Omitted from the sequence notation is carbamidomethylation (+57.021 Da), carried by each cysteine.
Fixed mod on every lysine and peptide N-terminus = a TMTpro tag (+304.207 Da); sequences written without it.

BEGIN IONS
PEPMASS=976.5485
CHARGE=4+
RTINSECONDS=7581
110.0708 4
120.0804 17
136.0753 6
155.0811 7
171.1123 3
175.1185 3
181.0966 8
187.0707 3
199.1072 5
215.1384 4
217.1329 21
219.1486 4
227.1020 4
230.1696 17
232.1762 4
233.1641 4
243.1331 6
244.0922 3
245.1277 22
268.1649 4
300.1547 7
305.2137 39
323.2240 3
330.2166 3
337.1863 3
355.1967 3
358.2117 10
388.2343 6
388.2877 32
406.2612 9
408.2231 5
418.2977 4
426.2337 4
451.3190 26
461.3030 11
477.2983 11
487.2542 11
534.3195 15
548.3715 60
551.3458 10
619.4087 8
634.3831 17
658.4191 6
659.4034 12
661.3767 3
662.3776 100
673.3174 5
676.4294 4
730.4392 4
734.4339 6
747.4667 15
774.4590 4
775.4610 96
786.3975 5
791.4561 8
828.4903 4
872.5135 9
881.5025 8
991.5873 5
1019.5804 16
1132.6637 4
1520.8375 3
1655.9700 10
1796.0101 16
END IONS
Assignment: TAGQLPFLEGEIFDSVKPGLSAFVDQPK
Estimated probability: 0.90
Modified residues: only the fixed ones
Molecular formula: C162[13C]21H287N35[15N]6O51
Monoisotopic mass: 3902.1651 Da
Error: -0.1 ppm
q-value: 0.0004
Source protein: Ectonucleoside triphosphate diphosphohydrolase 5 (Entpd5, Q9WUZ9)
Position in protein: 70-97
Protein's organism: Mus musculus
Order taken from the database: E9-V24
Peak assignments:
662.38  b4
775.46  b5
548.37  y2
305.21  tag ion
451.32  y1
245.13  int(PF)
217.13  int(PF-CO)
634.38  a4
120.08  immonium F
1019.58  b7
747.47  a5
534.32  b3
659.40  y3-NH3
487.25  int(PFLE)
477.30  b2
358.21  int(LPF)
406.26  b1
872.51  b6
791.46  y4
619.41  int(SVK)
155.08  int(PG)
300.15  int(LEG)
243.13  int(LE)
658.42  y3-H2O
734.43  int(DSVK)
991.59  a7
673.32  int(PFLEGE)
215.14  int(LE-CO)
426.23  int(PGLSA)
676.43  y3
268.16  int(PGL)
1132.66  b8
355.20  int(PGLS)
244.09  int(DQ)
171.11  int(GL)
187.07  int(EG)

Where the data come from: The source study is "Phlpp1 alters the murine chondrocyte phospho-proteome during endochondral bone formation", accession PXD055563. Taxon: Mus musculus. Sample conditions: material: chondrocytes; extract: total protein (unenriched); fraction: 01. The proteins had been digested by trypsin. Data were collected on Orbitrap Fusion Lumos.